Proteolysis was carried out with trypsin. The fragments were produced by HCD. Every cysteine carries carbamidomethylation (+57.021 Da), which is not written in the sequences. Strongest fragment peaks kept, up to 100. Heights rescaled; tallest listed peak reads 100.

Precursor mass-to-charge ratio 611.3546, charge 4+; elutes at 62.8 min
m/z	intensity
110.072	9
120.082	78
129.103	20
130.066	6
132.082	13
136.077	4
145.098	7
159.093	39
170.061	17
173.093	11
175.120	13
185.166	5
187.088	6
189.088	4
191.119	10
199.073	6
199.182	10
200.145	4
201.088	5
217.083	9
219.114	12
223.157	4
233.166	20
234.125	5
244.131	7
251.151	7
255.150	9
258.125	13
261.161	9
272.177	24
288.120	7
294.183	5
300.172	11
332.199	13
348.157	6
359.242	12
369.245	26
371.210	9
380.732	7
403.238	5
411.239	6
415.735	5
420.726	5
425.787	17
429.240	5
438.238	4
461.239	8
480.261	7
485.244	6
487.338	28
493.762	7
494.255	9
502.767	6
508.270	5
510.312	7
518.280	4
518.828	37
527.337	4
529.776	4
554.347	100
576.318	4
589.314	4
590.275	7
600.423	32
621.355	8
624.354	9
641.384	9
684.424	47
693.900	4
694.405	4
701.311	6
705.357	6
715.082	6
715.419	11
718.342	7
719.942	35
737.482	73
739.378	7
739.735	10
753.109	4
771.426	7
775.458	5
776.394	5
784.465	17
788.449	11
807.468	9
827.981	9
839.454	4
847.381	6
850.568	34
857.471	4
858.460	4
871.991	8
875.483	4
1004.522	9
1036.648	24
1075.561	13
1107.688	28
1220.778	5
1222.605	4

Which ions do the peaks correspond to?
554.347: y9^2+, 120.082: imm. F, 737.482: y6, 684.424: y11^2+, 159.093: imm. W, 518.828: y8^2+, 719.942: y12^2+, 850.568: y7, 600.423: y5, 1107.688: y9, 487.338: y4, 369.245: y6^2+, 272.177: a2, 1036.648: y8, 233.166: internal FI-CO, 425.787: y7^2+, 784.465: y13^2+, 175.120: y1, 1075.561: b9, 332.199: internal AFI, 258.125: internal AW, 219.114: internal AF, 359.242: y3, 300.172: b2, 173.093: internal EA-CO, 788.449: b6, 715.419: y18^3+ isotope, 191.119: internal AF-CO, 624.354: b5-NH3, 217.083: internal SE, 827.981: y14^2+, 110.072: imm. H, 371.210: internal IAW, 1004.522: b8, 494.255: b8-NH3^2+, 261.161: internal FI, 641.384: b5, 461.239: internal EAFI, 251.151: internal IH, 288.120: internal SEA, 510.312: b4-NH3, 771.426: b6-NH3, 493.762: b8-H2O^2+, 715.082: y18^3+, 199.073: internal SE-H2O, 411.239: b3-NH3, 502.767: b8^2+, 348.157: internal EAF, 403.238: internal AFIA, 508.270: internal AWIH, 201.088: internal EA, 1220.778: y10, 429.240: b7-H2O^2+, 775.458: y13-H2O^2+, 529.776: b9-NH3^2+, 223.157: internal IH-CO, 858.460: b7-NH3, 857.471: b7-H2O, 875.483: b7, 518.280: internal FIAW, 189.088: internal SE-CO, 527.337: b4

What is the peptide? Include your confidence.
WLKVNFSEAFIAWIHIKALR
Certainty: 0.99
Close rivals: nothing close